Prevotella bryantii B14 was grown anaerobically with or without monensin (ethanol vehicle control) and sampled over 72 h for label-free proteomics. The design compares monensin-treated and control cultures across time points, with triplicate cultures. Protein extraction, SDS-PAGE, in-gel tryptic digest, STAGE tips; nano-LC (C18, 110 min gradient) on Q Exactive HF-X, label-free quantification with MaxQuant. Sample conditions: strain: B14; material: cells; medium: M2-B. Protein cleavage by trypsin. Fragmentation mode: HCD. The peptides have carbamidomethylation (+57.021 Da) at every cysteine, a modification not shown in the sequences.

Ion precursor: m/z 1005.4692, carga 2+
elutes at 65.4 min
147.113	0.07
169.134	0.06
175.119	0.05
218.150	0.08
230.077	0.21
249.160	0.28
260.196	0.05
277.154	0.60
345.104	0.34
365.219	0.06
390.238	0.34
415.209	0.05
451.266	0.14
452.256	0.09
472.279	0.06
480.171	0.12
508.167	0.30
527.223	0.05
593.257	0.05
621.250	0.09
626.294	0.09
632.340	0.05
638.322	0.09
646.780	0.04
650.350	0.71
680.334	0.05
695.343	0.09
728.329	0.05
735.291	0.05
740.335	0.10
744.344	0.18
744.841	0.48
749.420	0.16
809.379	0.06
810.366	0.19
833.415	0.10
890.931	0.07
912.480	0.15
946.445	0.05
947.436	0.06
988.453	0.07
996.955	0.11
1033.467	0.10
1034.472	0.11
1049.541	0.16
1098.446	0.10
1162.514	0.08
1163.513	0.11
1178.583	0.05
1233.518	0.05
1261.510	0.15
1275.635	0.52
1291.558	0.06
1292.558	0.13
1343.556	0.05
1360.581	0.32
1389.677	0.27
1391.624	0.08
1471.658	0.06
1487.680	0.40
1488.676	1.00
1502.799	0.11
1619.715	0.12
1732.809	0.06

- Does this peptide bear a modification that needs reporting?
  No, none to report.

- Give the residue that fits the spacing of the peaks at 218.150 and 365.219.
  Gap of 147.069 observed, consistent with residue mass 147.068 for phenylalanine (F).

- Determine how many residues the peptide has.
  It has 17 residues.

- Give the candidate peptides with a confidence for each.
  NDDYINPEHYVPTSFAK (prob. 99%)

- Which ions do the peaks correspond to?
  147.113: y1
218.150: y2
230.077: b2
345.104: b3
365.219: y3
480.171: a4
508.167: b4
527.223: int(PEHY)
593.257: a5
621.250: b5
626.294: int(PEHYV)
632.340: y6-18
638.322: y11(2+)
650.350: y6
695.343: y12(2+)
735.291: b6
749.420: y7
833.415: y14(2+)
890.931: y15(2+)
912.480: y8
996.955: prec-17(2+)
1049.541: y9
1098.446: b9
1178.583: y10
1233.518: a10
1261.510: b10
1275.635: y11
1343.556: b11-17
1360.581: b11
1389.677: y12
Further peaks fit a co-eluting peptide: YLLMPVEESHENDYIR [z=2] - y1 175.119, b2 277.154, b3 390.238, y3 451.266, y5 680.334, y6 809.379, y8 1033.467, y9 1162.514, y10 1291.558, y12 1487.680